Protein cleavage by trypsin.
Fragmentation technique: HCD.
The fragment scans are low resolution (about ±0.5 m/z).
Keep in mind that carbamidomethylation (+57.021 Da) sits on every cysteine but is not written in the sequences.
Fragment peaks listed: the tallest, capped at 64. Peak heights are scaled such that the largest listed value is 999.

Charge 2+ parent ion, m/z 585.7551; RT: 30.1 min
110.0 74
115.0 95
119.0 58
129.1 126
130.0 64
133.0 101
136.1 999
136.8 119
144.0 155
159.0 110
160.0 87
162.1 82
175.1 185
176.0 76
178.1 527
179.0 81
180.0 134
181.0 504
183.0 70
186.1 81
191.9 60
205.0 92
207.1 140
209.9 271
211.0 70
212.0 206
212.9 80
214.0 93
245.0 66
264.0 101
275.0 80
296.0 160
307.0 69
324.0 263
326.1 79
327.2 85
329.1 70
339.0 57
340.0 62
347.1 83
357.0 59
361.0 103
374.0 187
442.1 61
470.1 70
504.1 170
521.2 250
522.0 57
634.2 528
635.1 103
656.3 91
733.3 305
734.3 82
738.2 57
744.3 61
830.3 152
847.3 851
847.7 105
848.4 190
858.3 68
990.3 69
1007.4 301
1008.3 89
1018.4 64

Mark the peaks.
y1 = 175.1; a2 = 296.0; b2-NH3 = 307.0; b2 = 324.0; y3 = 361.0; y4-NH3 or y8++ = 504.1; y4 = 521.2; y5 = 634.2; y5 13C = 635.1; y6 = 733.3; y6 13C = 734.3; y7 = 847.3; y8-NH3 = 990.3; y8 = 1007.4; y8 13C = 1008.3

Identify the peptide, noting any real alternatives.
YCNVICGER - strong, 95%

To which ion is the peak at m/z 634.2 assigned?
m/z 634.2: y5, the last 5 residues (ICGER), charge 1+.